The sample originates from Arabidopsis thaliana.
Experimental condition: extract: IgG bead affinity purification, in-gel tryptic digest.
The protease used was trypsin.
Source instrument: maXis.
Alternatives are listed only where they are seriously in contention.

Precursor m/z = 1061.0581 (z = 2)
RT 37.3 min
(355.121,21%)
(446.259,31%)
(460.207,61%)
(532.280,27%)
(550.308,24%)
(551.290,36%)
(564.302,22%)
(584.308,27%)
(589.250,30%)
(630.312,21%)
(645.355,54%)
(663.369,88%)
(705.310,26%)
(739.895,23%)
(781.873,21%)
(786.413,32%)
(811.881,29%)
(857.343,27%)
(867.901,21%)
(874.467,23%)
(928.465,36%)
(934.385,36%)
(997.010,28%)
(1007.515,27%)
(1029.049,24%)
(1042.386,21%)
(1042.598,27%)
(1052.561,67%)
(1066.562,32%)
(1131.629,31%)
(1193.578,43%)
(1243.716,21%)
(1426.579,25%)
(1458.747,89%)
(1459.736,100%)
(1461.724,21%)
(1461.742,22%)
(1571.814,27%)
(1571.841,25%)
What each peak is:
ion	m/z
y4	446.259
y14	1458.747
y15	1571.841
y15²⁺	786.413
b6	663.369
b5-H2O	532.280
b6-H2O	645.355
Sequence: YVTSVLPTEGQSLKGDEVAK (confidence 60%)
Neutral mass: 2120.102 Da